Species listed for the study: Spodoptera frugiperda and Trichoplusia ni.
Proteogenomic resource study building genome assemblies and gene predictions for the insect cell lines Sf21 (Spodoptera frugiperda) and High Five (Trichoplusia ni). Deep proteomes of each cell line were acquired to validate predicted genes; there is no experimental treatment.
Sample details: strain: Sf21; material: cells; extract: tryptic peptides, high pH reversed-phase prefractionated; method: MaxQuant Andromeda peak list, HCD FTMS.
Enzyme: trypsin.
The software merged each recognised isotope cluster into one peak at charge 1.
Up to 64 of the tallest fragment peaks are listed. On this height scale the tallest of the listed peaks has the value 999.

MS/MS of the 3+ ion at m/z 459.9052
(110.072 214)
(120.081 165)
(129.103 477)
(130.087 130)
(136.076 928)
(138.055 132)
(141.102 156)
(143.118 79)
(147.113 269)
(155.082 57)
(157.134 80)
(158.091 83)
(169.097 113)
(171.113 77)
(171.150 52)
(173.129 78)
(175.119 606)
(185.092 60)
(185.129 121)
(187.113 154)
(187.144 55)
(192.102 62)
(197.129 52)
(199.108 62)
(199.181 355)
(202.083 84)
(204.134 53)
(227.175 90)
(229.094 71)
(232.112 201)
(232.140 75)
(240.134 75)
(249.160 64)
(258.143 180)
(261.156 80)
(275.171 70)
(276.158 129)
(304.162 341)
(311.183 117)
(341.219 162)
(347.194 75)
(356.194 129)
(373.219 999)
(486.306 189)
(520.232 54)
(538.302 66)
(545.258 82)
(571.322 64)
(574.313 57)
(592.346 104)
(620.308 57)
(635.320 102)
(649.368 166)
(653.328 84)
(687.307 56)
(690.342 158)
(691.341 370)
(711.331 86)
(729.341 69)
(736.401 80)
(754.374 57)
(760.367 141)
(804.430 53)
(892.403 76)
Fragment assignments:
* 136.08 = imm. Y
* 158.09 = y1-17
* 175.12 = y1
* 187.11 = y3^2
* 356.19 = y3-17
* 373.22 = y3
* 486.31 = y4
* 545.26 = b5
* 649.37 = y5
* 711.33 = b7-18
* 729.34 = b7
* 736.40 = y6
* 892.40 = b8
Best match: VKDDSPSYLPTR - 98%
Molecular formula: C60H96N16O21 | Calculated monoisotopic mass: 1376.6936 Da | Error: +0.1 ppm | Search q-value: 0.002 | Observed mass: 1376.694 Da | Order taken from the database: V1-S5, P10-T11